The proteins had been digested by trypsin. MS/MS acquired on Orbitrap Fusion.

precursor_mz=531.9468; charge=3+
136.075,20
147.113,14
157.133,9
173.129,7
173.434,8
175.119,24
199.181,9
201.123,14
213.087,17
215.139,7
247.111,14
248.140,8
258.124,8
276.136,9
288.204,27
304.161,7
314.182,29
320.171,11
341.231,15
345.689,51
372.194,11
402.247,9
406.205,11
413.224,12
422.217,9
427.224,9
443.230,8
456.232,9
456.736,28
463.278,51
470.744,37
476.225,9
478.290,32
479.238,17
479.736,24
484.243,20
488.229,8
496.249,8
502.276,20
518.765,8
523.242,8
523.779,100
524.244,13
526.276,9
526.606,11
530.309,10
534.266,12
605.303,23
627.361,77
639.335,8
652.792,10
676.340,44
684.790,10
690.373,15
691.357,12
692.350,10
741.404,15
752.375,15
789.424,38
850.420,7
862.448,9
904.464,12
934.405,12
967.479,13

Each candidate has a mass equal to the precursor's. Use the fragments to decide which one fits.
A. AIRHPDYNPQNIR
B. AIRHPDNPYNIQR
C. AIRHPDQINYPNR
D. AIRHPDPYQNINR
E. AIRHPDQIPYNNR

AIRHPDYNPQNIR (A). Compare the matched b and y ions: 15 for A, 7 for B, 6 for C, 7 for D and 6 for E.

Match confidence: high
Marked peaks: {"y1": 175.119, "y2": 288.204, "y3": 402.247, "y4": 530.309, "y5": 627.361, "y5 2+": 314.182, "y6": 741.404, "y7": 904.464, "b3": 341.231, "b4": 478.290, "b6": 690.373, "b6 2+": 345.689, "b7 2+": 427.224, "b8": 967.479, "b8 2+": 484.243, "a2": 157.133, "precursor-NH3 3+": 526.276, "int PD": 213.087, "imm Y": 136.075, "precursor-NH3 3+ isotope": 526.606}